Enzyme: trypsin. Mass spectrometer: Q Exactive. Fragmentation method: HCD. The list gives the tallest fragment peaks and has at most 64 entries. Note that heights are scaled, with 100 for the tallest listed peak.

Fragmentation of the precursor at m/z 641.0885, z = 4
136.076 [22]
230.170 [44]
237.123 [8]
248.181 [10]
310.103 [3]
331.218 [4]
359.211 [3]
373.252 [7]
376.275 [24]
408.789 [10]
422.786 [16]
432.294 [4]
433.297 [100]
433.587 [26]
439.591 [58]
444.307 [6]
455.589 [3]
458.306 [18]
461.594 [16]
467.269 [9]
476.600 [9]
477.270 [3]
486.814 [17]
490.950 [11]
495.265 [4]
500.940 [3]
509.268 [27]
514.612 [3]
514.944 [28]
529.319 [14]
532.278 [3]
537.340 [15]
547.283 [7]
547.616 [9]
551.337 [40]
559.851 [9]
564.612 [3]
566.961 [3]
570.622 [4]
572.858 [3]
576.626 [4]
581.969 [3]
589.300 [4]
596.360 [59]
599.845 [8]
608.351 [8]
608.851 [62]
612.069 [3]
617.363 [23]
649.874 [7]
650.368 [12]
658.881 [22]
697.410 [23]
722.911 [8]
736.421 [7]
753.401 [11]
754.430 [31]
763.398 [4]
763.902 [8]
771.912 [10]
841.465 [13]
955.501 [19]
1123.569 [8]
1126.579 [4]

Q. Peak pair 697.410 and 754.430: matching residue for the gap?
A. The residue matching the gap of 57.020 is glycine (G), residue mass 57.021.

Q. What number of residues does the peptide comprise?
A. 18 residues in total.

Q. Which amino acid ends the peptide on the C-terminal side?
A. Lysine (K)

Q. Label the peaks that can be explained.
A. 433.297: y2; 608.851: b8(2+); 596.360: y3; 230.170: intact tag; 551.337: b7(2+); 754.430: y5; 376.275: y1; 697.410: y4; 136.076: Y immonium; 955.501: y7; 458.306: b5(2+); 486.814: b6(2+); 422.786: b4(2+); 841.465: y6; 599.845: b8-H2O(2+); 373.252: b3(2+); 736.421: y5-H2O

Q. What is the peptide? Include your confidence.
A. [+229.1629]-K[+229.1629]TGVAGEDM[+15.9949]QDNSGTYGK[+229.1629] 90%

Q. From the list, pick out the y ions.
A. y1, y2, y3, y4, y5, y6 and y7.

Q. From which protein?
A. Protein kinase C delta type (PRKCD, Q05655), residues 319 to 336.

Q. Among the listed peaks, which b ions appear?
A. b3, b4, b5, b6, b7 and b8.

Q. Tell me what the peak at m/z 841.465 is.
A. The ion y6 accounts for m/z 841.465: the last 6 residues (SGTYGK), charge 1+.